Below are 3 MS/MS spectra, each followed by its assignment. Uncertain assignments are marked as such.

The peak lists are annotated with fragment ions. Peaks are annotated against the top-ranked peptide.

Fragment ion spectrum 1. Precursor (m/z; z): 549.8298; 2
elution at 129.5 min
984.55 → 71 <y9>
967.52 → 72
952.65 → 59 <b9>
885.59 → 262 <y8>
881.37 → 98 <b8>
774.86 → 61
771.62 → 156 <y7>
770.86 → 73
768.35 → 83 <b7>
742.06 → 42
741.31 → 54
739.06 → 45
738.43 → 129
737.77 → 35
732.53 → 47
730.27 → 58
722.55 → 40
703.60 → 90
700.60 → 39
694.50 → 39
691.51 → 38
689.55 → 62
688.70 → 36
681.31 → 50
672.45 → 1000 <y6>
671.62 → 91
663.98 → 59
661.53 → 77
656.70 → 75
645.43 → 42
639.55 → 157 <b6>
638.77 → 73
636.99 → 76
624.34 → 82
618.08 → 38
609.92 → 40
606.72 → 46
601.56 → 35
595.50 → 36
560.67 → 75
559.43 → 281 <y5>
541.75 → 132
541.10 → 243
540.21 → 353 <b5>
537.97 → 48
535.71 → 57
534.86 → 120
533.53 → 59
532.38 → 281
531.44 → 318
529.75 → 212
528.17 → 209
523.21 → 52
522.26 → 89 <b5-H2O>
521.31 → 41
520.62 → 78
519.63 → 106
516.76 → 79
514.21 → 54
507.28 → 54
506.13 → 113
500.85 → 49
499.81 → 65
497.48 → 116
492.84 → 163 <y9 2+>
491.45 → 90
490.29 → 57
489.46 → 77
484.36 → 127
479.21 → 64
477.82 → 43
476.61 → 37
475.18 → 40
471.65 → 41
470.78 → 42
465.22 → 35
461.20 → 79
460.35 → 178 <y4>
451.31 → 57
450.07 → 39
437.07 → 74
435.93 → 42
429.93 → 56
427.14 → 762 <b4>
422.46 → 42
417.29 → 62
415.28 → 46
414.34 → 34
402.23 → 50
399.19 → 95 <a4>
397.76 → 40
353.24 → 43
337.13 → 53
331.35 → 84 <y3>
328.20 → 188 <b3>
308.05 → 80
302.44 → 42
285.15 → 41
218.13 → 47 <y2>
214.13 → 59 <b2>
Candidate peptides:
1. [Carbamyl]-AVNVIVEIAK (very likely, 90%)
Modified residues: carbamylation on the N-terminus
Elemental formula: C49H87N13O15
Matched intensity: 42%
Backbone bonds with an ion: 9 of 9
Protein: Peptidase T (pepT, P55179)
Organism: Bacillus subtilis

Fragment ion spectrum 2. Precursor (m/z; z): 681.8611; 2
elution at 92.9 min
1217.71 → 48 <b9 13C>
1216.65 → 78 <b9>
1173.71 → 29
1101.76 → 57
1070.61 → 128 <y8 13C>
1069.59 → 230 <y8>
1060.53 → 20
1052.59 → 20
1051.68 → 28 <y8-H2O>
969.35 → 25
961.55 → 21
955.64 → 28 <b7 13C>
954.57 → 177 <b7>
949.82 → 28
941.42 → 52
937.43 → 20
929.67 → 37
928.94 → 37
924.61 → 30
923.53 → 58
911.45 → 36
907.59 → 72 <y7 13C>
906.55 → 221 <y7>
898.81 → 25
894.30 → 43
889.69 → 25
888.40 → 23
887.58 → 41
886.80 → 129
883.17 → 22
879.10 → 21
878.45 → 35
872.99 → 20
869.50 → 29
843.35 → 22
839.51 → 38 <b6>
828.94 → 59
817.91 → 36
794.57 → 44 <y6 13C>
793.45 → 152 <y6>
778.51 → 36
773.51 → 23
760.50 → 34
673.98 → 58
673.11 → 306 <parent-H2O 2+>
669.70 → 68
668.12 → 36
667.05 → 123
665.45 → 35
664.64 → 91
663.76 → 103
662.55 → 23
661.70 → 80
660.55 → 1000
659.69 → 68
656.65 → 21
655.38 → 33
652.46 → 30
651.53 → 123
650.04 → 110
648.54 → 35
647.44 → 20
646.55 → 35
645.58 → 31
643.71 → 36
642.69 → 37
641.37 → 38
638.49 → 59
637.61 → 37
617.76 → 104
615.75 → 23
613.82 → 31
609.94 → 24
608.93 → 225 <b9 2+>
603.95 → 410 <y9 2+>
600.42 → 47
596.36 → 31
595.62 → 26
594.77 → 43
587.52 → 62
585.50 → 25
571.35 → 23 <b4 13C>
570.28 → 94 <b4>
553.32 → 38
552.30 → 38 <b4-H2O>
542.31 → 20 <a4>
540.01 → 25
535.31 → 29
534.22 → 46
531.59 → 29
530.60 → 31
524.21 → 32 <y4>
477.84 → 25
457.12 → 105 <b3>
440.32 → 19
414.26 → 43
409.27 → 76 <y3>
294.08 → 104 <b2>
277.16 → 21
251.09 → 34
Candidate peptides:
1. [Carbamyl]-LHYIIRDFDK (very likely, 85%)
2. something unlisted (long shot, 15%)
Modified residues: carbamylation on the N-terminus
Elemental formula: C63H95N17O17
Matched intensity: 39%
Backbone bonds with an ion: 7 of 9
Protein: Peptidase T (pepT, P55179)
Organism: Bacillus subtilis

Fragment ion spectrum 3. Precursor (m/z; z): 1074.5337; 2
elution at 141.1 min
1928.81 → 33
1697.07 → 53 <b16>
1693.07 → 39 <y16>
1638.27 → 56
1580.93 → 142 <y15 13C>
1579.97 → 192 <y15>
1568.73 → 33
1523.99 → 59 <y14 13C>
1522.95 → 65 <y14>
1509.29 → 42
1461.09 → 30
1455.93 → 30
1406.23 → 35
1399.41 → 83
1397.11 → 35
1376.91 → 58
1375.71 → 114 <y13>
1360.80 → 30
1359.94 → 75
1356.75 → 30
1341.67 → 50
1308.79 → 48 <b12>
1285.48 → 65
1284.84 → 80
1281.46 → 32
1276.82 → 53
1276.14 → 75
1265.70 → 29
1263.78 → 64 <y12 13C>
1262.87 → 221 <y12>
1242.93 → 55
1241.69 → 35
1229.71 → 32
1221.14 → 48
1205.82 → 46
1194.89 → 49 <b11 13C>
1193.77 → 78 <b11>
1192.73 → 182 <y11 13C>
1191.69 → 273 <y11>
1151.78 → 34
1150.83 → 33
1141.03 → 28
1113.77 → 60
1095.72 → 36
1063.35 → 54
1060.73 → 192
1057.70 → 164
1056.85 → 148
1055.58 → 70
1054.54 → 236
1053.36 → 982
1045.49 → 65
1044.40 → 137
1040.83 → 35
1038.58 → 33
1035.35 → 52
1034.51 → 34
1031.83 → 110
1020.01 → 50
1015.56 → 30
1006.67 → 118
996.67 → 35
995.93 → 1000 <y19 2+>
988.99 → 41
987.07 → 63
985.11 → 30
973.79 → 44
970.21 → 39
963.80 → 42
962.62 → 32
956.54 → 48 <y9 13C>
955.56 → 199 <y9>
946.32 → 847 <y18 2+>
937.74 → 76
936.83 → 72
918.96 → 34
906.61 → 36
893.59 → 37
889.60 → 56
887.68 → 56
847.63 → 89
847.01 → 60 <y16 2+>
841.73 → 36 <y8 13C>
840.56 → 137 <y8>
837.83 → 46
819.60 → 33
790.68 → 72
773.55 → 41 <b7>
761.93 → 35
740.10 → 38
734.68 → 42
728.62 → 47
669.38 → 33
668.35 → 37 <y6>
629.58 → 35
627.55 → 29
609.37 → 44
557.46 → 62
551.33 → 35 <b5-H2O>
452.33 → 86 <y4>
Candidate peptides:
1. [Carbamyl]-DVPTIGFLAHVDTATDFTGK (likely, 80%)
2. something unlisted (long shot, 20%)

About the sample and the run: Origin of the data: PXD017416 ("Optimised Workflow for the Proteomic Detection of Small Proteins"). Taxonomy: Bacillus subtilis subsp. subtilis str. 168. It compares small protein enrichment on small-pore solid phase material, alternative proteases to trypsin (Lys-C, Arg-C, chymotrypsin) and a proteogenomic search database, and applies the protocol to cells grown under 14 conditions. Conditions of this sample: strain: 168 trp+; material: cells; extract: Lys-C digest; method: LTQ Orbitrap Elite, CID. Enzyme used for proteolysis: trypsin. Fragmented using CID. Fragment m/z values are accurate only to about 0.5.